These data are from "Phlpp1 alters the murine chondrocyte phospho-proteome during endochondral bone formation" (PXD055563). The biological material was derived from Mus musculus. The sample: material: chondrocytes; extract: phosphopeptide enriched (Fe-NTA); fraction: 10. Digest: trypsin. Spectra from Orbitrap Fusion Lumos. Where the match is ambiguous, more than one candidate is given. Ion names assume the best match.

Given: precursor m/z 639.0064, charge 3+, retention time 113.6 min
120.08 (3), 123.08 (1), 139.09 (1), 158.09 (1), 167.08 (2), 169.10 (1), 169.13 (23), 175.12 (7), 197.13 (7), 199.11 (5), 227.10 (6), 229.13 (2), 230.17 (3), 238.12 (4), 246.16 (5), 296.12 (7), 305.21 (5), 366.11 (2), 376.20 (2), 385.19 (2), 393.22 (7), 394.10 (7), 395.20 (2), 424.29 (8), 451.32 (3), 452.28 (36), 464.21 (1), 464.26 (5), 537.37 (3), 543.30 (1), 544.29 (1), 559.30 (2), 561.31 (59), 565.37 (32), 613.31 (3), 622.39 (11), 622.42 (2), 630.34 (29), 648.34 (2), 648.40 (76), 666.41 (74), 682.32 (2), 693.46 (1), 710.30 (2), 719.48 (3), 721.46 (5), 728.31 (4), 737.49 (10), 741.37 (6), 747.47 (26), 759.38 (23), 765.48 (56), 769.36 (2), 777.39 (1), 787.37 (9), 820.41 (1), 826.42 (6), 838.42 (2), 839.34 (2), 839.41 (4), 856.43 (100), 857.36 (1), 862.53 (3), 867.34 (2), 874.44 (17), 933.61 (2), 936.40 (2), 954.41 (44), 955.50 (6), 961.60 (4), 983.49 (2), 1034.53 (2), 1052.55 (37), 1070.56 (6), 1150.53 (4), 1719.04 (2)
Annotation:
120.08: imm F
158.09: y1-NH3
169.10: int(PA)
169.13: int(VP-CO)
175.12: y1
197.13: int(VP)
199.11: int(PE-CO)
227.10: int(PE)
229.13: y2-NH3
246.16: y2
305.21: whole tag
376.20: y3-NH3
393.22: y3
394.10: int(PES[Phospho])
424.29: a1
452.28: b1
464.26: y4
537.37: a2
544.29: y5-NH3
561.31: y5
565.37: b2
630.34: y6-H3PO4
648.40: b3-H2O
666.41: b3
710.30: y6-H2O
728.31: y6
737.49: a4
747.47: b4-H2O
759.38: y7-H3PO4
765.48: b4
839.34: y7-H2O
856.43: y8-H3PO4
857.36: y7
862.53: b5
933.61: a6
936.40: y8-H2O
954.41: y8
955.50: y9-H3PO4
961.60: b6
1052.55: y10-H3PO4
1150.53: y10
Proposed sequence: [TMTpro]-FLTVPVPES[Phospho]PAFAR
Reliability: near certain
Not ruled out: none
Modifications: a TMTpro tag on the N-terminus and phosphorylation on S9 | Molecular formula: C81[13C]7H137N18[15N]2O25P | Monoisotopic mass: 1913.9977 Da | Precursor mass error: -0.2 ppm | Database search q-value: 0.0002 | Protein: Killer cell lectin-like receptor subfamily G member 2 (Klrg2, Q3UM83) | Location: 135-148 | Species: Mus musculus | Precursor neutral mass: 1913.997 Da | Order not fixed by the main ion series: none